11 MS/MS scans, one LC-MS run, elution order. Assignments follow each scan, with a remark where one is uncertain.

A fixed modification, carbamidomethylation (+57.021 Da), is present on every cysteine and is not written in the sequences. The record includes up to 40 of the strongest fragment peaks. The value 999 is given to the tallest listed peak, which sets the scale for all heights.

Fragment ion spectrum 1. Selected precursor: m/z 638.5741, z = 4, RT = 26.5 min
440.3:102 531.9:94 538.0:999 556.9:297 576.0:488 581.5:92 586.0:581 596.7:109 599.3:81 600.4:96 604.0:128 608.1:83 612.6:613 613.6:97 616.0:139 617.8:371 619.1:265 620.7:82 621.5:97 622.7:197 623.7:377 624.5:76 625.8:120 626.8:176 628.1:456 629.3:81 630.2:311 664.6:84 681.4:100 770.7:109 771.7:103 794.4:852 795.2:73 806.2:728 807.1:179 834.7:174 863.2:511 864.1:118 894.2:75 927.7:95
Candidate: (+43.01)-QGKLEVEGGPGEQAQQKGEGKPEK [doubtful]
Peak labels:
ion	m/z
y15 3+	538.0
y23 3+	794.4
y15 2+	806.2
b12 2+	612.6
y17 2+	863.2
y17 3+	576.0
y16 3+	556.9
y16 2+	834.7
b6-NH3	681.4
y11 2+	600.4
y18 2+	927.7
y12 2+	664.6
b5	599.3

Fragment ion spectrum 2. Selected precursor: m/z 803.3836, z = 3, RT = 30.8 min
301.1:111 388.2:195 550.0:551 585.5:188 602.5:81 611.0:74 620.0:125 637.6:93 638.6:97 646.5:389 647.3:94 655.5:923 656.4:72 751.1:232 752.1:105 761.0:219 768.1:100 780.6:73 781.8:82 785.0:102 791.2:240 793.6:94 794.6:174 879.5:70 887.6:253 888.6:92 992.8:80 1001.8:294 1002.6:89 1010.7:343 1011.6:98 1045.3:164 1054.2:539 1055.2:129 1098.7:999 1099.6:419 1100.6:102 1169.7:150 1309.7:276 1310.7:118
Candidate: EHANIDAQSGSQAPN(+0.98)PSTTISPGK [doubtful]; else EHAN(+0.98)IDAQSGSQAPNPSTTISPGK [doubtful]; else EHANIDAQSGSQ(+0.98)APNPSTTISPGK [doubtful]; else EHANIDAQ(+0.98)SGSQAPNPSTTISPGK [doubtful]
Peak labels, taking the likeliest candidate:
ion	m/z
b13 2+	655.5
b21 2+	1054.2
b13-H2O 2+	646.5
b20 2+	1010.7
b13	1309.7
y9	887.6
y4	388.2
b12 2+	620.0
b13 isotope	1310.7
y3	301.1
y9 isotope	888.6
y6	602.5
b12-H2O 2+	611.0
b8	879.5

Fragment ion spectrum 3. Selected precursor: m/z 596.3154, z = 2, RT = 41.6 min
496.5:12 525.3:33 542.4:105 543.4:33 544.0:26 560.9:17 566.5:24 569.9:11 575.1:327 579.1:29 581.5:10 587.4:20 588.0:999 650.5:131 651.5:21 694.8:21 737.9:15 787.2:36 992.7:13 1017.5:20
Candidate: (+43.01)-RLNDFASAVR [doubtful]
Peak labels:
ion	m/z
y6	650.5
b4	542.4
b4 isotope	543.4
b4-NH3	525.3
y6 isotope	651.5
precursor-H2O 2+	587.4
b9	1017.5

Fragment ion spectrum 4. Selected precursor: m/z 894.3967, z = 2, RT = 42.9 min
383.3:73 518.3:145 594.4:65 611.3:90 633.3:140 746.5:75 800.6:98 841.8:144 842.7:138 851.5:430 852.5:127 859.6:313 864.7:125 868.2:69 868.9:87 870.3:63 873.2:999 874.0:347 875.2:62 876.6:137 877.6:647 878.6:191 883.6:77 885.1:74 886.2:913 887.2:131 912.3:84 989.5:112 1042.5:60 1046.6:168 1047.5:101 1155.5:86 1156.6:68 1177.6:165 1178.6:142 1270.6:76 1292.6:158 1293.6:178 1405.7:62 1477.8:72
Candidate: (+43.01)-HMALDMGNEIDTQNR [fairly confident]
Precursor mass error: +3.5 ppm | Share of listed intensity explained: 24% | From protein: Synaptosomal-associated protein 25 (Snap25, P60879) | Residues whose order the peaks leave open: H1-A3, N8-E9, T12-R15
Peak labels:
ion	m/z
y9	1046.6
y10	1177.6
y11	1292.6
y4	518.3
y10 isotope	1178.6
y5	633.3
y8	989.5
y9 isotope	1047.5
b5	611.3
b10	1155.5
b11	1270.6
y6	746.5
b3	383.3
b10 isotope	1156.6
y12	1405.7
b9	1042.5

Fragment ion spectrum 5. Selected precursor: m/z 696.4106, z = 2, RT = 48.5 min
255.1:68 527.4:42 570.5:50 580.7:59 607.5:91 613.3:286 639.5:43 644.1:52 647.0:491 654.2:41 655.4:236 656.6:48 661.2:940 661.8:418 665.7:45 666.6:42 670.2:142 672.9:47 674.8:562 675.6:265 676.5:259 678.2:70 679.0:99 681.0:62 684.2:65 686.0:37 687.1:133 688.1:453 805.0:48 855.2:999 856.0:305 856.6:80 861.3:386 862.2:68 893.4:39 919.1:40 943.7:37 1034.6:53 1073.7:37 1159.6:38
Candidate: (+43.01)-IIAPANLERPVR [doubtful]
Peak labels:
ion	m/z
precursor-H2O 2+	687.1
y9-NH3	1034.6
y5-NH3	639.5
y4	527.4

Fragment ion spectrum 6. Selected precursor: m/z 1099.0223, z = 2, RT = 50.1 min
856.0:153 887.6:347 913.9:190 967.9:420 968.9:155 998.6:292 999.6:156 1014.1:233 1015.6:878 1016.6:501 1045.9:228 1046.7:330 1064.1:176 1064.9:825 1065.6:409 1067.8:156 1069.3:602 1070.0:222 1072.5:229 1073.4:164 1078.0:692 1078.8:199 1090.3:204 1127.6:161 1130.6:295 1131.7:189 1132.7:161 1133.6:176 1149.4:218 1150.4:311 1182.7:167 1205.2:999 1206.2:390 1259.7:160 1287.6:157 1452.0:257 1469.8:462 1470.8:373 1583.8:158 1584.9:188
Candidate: (+43.01)-QAEIENPLEDPVTGDYVHK [doubtful]
Peak labels:
ion	m/z
y9	1015.6
y9 isotope	1016.6
y13	1469.8
y13 isotope	1470.8
y10	1130.6
y9-NH3	998.6
precursor-H2O 2+	1090.3
y10 isotope	1131.7
y14 isotope	1584.9
b10	1182.7
y11	1259.7
y14	1583.8
y9-NH3 isotope	999.6

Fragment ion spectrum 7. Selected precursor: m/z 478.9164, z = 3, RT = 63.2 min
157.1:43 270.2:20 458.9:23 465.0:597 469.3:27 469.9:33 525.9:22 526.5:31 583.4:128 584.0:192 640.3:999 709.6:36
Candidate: (+43.01)-ILDIACWVHHK [doubtful]
Peak labels:
ion	m/z
y9 2+	583.4
b1	157.1
y7 2+	469.3
y8 2+	525.9
b2	270.2

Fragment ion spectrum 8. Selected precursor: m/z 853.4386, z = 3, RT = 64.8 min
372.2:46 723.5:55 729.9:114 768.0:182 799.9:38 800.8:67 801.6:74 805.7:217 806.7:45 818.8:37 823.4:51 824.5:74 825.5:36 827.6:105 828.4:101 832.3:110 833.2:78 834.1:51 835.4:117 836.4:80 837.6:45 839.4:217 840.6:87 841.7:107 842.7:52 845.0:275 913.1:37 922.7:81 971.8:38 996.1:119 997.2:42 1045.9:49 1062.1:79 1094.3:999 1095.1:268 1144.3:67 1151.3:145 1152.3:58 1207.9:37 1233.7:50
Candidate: (+43.01)-TLNPVFNEQFTFKVPYSELGGK [doubtful]
Peak labels:
ion	m/z
y19 2+	1094.3
b13 2+ or y21 3+	805.7
y20 3+	768.0
y20 2+	1151.3
y17 2+	996.1
y19 3+	729.9
y16 2+	922.7
y14 2+	800.8
b10	1233.7
y18 2+	1045.9
b3	372.2
y21 2+	1207.9

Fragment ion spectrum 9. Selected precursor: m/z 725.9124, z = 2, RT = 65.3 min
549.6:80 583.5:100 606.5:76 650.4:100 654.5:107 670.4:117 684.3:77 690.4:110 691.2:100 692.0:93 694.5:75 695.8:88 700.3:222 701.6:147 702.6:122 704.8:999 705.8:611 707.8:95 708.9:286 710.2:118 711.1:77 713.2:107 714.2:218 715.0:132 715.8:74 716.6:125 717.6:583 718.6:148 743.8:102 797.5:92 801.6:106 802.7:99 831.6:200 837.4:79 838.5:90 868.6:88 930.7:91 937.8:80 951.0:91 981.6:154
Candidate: no confident match

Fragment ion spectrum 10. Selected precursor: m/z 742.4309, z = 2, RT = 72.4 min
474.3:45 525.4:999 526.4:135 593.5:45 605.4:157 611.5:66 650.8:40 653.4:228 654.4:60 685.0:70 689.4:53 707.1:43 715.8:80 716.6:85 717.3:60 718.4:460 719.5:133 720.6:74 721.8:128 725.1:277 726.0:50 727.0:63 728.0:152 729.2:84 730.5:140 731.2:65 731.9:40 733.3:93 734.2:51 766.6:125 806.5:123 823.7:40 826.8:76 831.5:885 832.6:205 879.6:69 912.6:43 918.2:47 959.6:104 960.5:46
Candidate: (+43.01)-ALTYLLLQPPSPK [tentative]
Peak labels:
ion	m/z
y5	525.4
b7	831.5
b6	718.4
y6	653.4
b7 isotope	832.6
b5	605.4
y5 isotope	526.4
b6 isotope	719.5
y7	766.6
b8	959.6
precursor-H2O 2+	733.3
y8	879.6
y6 isotope	654.4
b8 isotope	960.5
b4-H2O	474.3

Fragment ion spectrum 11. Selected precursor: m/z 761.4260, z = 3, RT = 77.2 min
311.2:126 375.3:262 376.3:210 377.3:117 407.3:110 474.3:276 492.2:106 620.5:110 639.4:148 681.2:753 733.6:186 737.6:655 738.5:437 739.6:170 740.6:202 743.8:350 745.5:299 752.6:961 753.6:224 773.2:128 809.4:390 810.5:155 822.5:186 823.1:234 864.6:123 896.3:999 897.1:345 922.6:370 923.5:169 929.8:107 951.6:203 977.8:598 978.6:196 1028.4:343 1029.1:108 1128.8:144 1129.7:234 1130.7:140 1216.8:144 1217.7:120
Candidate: (+43.01)-ALTYFVALPGVGVSMLNVFLK [fairly confident]
Precursor mass error: +0.8 ppm | Share of listed intensity explained: 55% | From protein: Cytochrome c oxidase subunit 6A1, mitochondrial (Cox6a1, P43024) | Residues whose order the peaks leave open: A1-L2, P9-V13, N17-V18, F19-K21
Peak labels:
ion	m/z
y17 2+	896.3
y13 2+	681.2
y14 2+	737.6
y18 2+	977.8
b7	809.4
b8	922.6
y19 2+	1028.4
b4-H2O	474.3
y8	951.6
y6	733.6
y16 2+	822.5
b8 isotope	923.5
b7 isotope	810.5
b5	639.4
y15 2+	773.2
y7	864.6
y3	407.3
y5	620.5
b18-H2O 2+	929.8
b4	492.2

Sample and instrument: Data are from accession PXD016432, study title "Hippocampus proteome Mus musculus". organism=Mus musculus. The study tested whether faecal microbiota transplant from aged donor mice into antibiotic-treated young adult recipients alters the hippocampus, comparing recipients of aged-donor and age-matched adult-donor microbiota. Label-free quantitative proteomics was applied to recipient hippocampus tissue. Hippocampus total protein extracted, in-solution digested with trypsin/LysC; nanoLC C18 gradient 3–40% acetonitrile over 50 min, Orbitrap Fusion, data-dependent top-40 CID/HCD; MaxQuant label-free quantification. Proteolysis was carried out with trypsin. Spectra were recorded on Orbitrap Fusion ETD using CID fragmentation. Expect fragment mass errors of up to 0.5 m/z.